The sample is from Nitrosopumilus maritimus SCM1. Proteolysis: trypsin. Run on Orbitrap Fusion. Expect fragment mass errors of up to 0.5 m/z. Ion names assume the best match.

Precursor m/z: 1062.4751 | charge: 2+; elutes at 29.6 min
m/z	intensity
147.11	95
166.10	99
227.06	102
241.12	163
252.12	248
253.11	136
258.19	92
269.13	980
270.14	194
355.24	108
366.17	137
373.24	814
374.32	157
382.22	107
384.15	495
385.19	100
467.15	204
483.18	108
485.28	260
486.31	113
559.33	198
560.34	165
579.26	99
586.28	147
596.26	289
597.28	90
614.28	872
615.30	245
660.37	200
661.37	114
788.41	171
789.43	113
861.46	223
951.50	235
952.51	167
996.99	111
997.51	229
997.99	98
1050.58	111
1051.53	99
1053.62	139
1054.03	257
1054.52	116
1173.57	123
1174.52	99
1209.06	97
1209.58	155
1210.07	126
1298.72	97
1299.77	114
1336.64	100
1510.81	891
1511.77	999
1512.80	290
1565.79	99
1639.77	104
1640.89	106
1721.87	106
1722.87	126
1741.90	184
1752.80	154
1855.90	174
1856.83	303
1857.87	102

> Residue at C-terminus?
It is lysine (K).

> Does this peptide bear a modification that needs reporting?
Modifications to report: none.

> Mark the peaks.
147.11 [y1 +K], 373.24 [y3 +PE], 559.33 [y4 +W], 660.37 [y5 +T], 788.41 [y6 +Q], 951.50 [y7 +Y], 1050.58 [y8 +V], 1298.72 [y10 +TF], 1510.81 [y12 +PD], 1639.77 [y13 +E], 1855.90 [y15 +DT], 996.99 [y16^2 +H], 269.13 [b2 +MH], 384.15 [b3 +D], 485.28 [b4 +T], 614.28 [b5 +E], 1173.57 [b10], 1336.64 [b11 +Y], 1565.79 [b13 +QT], 258.19 [y2-18], 355.24 [y3-18], 1722.87 [y14-18], 252.12 [b2-17], 366.17 [b3-18], 467.15 [b4-18], 596.26 [b5-18], 241.12 [a2], 586.28 [a5], 1053.62 [precursor-18^2], 374.32 [y3 13C], 385.19 [b3 13C], 486.31 [b4 13C], 597.28 [b5-18 13C], 615.30 [b5 13C], 661.37 [y5 13C], 789.43 [y6 13C], 952.51 [y7 13C], 1174.52 [b10 13C], 1511.77 [y12 13C], 1640.89 [y13 13C]

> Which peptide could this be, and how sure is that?
MHDTEPDTFVYQTWPEK (prob. 99%)

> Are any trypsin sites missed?
Zero.

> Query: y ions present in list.
y1, y3, y4, y5, y6, y7, y8, y10, y12, y13, y15 and y16.

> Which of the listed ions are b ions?
b2, b3, b4, b5, b10, b11 and b13.

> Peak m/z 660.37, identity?
The signal at m/z 660.37 corresponds to y5, namely the last 5 residues (TWPEK), charge 1+.